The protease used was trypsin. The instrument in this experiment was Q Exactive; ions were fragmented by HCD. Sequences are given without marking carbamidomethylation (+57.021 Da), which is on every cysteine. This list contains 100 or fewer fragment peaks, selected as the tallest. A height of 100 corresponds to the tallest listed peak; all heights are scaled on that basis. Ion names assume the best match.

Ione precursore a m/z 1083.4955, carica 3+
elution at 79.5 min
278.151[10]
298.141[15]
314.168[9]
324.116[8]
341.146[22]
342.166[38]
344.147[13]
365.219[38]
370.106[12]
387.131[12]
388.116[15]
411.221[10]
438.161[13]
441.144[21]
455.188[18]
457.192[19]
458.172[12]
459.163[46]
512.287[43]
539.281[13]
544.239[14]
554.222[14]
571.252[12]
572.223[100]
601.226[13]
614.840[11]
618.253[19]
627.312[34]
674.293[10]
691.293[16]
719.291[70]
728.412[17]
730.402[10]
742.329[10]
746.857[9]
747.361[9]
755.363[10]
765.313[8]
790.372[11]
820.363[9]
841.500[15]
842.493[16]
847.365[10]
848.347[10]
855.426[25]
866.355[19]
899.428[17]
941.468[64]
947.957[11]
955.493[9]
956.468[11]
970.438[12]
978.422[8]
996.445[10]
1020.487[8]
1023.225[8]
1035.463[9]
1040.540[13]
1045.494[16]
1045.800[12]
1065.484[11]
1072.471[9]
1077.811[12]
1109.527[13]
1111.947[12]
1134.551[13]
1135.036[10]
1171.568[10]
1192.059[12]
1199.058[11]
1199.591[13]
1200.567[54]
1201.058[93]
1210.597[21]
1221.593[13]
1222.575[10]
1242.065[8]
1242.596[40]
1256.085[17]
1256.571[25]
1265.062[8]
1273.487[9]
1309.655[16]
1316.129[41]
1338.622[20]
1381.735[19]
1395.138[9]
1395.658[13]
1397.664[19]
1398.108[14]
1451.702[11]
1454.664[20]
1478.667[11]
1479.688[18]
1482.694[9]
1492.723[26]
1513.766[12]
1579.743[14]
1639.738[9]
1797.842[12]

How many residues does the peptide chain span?
Residue count: 29.

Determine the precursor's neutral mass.
Multiplying (m/z − 1.00728) by 3 gives a neutral mass of 3247.465 Da.

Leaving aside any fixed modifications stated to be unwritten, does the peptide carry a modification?
Yes, this peptide carries deamidation on Q11.

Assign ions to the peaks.
941.468 -> y9 | 1040.540 -> y10 | 1171.568 -> y11 | 1395.658 -> y13 | 1492.723 -> y14 | 746.857 -> y14++ | 1579.743 -> y15 | 790.372 -> y15++ | 1797.842 -> y17 | 899.428 -> y17++ | 1020.487 -> y19++ | 1134.551 -> y21++ | 1199.058 -> y22++ | 1242.596 -> y23++ | 1316.129 -> y24++ | 1397.664 -> y25++ | 1454.664 -> y26++ | 341.146 -> b3 | 455.188 -> b4 | 618.253 -> b5 | 765.313 -> b6 | 324.116 -> b3-NH3 | 438.161 -> b4-NH3 | 601.226 -> b5-NH3 | 1077.811 -> prec-NH3+++ | 314.168 -> internal Q[Deamidated]IA | 554.222 -> internal ENYF | 747.361 -> y14++ isotope

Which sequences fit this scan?
NPENYFSEVEQ[Deamidated]IAFSPSHMVPGIEASPDR - 90%

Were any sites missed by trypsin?
None.

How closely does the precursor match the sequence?
The calculated m/z comes out at 1083.4995, for an error of -3.7 ppm.

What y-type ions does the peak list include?
y9, y10, y11, y13, y14, y15, y17, y19, y21, y22, y23, y24, y25 and y26.

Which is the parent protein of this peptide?
Catalase (PSYICH_LOCUS2330, A0A9P0CCJ7), residues 318 to 346.